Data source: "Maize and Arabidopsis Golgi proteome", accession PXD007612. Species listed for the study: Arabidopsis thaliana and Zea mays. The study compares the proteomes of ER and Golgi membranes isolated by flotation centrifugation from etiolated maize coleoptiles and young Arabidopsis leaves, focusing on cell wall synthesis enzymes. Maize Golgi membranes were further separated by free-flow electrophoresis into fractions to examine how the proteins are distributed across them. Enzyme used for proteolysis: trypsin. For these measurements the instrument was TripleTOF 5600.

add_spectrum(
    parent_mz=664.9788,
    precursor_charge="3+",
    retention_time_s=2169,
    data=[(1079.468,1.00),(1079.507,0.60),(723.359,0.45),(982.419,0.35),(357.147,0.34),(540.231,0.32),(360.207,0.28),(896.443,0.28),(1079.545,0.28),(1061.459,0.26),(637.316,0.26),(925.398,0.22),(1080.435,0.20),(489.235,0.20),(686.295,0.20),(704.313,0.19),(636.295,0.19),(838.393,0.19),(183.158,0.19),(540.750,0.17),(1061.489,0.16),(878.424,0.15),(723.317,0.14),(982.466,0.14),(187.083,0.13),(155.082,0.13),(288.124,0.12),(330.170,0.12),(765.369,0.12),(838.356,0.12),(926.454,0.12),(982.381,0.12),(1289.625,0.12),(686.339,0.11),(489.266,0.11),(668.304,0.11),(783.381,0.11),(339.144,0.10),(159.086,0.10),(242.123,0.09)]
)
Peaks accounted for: 155.082 internal-PG, 288.124 b3, 330.170 internal-TLD, 360.207 y3, 489.235 y4, 540.231 y10^2+, 636.295 y5, 686.295 b7-18, 704.313 b7, 723.359 y6, 783.381 b8-18, 838.356 y7, 896.443 b9-18, 925.398 y8, 982.419 y9, 1061.459 y10-18, 1079.468 y10, 1289.625 y12
Match: GETLDTSPLPGSDSFEANR
ID confidence: 99%
Other possibilities: none in contention
Modifications: none
Formula: C83H129N23O34
Calculated monoisotopic mass: 1991.9072 Da
Share of listed intensity explained: 54%
Measured neutral mass: 1991.915 Da
Residues whose order the peaks leave open: G1-T3, L4-S7, P8-L9, A17-R19